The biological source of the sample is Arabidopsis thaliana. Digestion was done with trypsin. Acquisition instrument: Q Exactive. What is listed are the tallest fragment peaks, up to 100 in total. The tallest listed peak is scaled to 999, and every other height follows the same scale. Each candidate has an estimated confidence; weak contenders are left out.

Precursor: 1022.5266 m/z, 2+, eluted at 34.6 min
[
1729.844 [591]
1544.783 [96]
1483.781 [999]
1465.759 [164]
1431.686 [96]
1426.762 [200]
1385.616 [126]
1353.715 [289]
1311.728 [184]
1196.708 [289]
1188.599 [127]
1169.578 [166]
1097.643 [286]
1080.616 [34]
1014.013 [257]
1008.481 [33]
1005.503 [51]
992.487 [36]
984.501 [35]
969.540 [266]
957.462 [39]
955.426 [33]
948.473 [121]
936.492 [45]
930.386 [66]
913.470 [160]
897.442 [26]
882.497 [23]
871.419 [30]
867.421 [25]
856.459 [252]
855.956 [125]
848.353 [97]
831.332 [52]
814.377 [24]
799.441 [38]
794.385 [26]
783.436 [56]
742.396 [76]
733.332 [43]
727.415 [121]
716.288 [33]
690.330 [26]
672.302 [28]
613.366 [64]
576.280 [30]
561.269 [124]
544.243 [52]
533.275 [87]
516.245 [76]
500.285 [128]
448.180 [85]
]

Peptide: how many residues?
The peptide is 19 residues long.

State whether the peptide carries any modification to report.
No, nothing to report.

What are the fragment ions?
{"y5": 500.285, "y6": 613.366, "y7": 727.415, "y8": 856.459, "y9": 969.540, "y10": 1097.643, "y11": 1196.708, "y12": 1311.728, "y13": 1426.762, "y14": 1483.781, "y14^2": 742.396, "y16^2": 855.956, "y17^2": 913.470, "b4": 448.180, "b5": 561.269, "b8": 848.353, "b11": 1188.599, "b13": 1431.686, "b14": 1544.783, "b16": 1729.844, "y10-NH3": 1080.616, "y14-H2O": 1465.759, "b5-NH3": 544.243, "b7-NH3": 716.288, "b8-NH3": 831.332, "b9-NH3": 930.386, "a5": 533.275, "precursor-NH3^2": 1014.013}

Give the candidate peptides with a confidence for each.
FADNLGDDVKIENIGQPAK
Certainty: 0.99
Runners-up: none

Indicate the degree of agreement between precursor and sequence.
The error is +5.6 ppm relative to the theoretical m/z of 1022.5209.

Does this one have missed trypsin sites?
After K10; 1 in total.

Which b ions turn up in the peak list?
b4, b5, b8, b11, b13, b14 and b16.

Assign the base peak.
The peak at m/z 1483.781 is assigned to y14, which represents the last 14 residues (GDDVKIENIGQPAK), charge 1+.